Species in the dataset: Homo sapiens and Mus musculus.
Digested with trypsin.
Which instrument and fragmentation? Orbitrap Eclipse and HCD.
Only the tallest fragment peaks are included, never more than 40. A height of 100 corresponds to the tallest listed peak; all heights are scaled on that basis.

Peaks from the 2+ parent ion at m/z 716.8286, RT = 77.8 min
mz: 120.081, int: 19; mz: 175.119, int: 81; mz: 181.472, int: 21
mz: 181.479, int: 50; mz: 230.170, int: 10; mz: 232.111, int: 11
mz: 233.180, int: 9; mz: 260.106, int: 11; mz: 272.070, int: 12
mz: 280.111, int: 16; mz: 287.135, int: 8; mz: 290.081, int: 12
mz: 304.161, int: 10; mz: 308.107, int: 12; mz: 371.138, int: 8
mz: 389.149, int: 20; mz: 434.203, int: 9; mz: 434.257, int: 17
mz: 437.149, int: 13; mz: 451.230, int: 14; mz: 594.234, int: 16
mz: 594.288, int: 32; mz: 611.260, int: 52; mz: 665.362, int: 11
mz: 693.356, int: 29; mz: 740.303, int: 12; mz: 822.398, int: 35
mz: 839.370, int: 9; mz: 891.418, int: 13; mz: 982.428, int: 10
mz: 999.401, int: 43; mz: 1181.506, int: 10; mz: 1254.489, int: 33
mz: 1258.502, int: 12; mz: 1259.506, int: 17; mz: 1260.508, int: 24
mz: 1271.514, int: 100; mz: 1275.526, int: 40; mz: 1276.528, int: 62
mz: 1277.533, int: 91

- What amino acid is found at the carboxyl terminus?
  The residue is arginine (R).

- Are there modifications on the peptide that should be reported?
  Yes, list a TMTpro tag on the N-terminus, carbamidomethylation on C2 and carbamidomethylation on C5.

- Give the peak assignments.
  {"175.119": "y1", "611.260": "y4", "999.401": "y7", "822.398": "b4", "594.288": "b2", "693.356": "b3", "389.149": "int C[Carbamidomethyl]VE", "120.081": "Imm-F", "434.257": "b1", "594.234": "y4-NH3", "280.111": "int C[Carbamidomethyl]F-CO", "451.230": "y3", "437.149": "int EC[Carbamidomethyl]F", "290.081": "int EC[Carbamidomethyl]", "740.303": "y5", "308.107": "int C[Carbamidomethyl]F", "272.070": "int EC[Carbamidomethyl]-H2O", "232.111": "int C[Carbamidomethyl]V-CO", "260.106": "int C[Carbamidomethyl]V", "665.362": "a3", "304.161": "y2", "982.428": "b5", "434.203": "y3-NH3", "839.370": "y6", "287.135": "y2-NH3", "371.138": "int C[Carbamidomethyl]VE-H2O"}

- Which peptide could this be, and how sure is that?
  [TMTpro]-EC[Carbamidomethyl]VEC[Carbamidomethyl]FER, 99%